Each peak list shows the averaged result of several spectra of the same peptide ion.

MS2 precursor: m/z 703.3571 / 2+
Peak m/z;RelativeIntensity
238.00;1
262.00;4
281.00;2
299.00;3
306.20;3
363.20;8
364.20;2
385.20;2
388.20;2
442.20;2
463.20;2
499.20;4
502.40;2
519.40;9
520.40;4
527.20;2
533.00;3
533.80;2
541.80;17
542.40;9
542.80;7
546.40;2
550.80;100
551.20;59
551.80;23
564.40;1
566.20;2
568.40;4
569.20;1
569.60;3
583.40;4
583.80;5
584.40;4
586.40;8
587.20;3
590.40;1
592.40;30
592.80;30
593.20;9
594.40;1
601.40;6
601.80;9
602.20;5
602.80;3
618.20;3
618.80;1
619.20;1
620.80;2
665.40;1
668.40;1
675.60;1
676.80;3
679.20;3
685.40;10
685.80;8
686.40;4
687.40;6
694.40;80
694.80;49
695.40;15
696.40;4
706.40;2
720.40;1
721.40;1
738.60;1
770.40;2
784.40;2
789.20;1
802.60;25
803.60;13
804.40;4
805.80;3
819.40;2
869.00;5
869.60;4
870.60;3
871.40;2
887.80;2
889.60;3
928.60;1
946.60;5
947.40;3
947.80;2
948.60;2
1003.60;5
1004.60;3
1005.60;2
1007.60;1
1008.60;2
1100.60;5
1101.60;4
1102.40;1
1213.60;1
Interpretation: FGTPGGSPSVGVTSR
Estimated confidence: confident, 99%
Theoretical neutral mass: 1404.6997 Da
Explained intensity: 50%
Bond coverage: 8 of 14
Order not shown by the fragments: F1-G2, P8-V10, G11-V12, T13-R15
Matched peaks:
y12++: 550.80
precursor-H2O++: 694.40
y13-H2O++: 592.40
y8: 802.60
y12-H2O++: 541.80
y8 isotope: 803.60
y5: 519.40
y13++: 601.80
b7-H2O: 586.40
y3: 363.20
y7-H2O: 687.40
y11: 1003.60
y10: 946.60
y12: 1100.60
y12 isotope: 1101.60
b10-H2O: 869.60
y5 isotope: 520.40
b6-H2O: 499.20
y11 isotope: 1004.60
y9: 889.60
y10 isotope: 947.40
b3: 306.20
b10-H2O isotope: 870.60
y3 isotope: 364.20
b9-H2O: 770.40

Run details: The sample derives from Danio rerio. How were the ions fragmented? By CID. Fragments were measured at unit resolution, so match them within 0.5 m/z.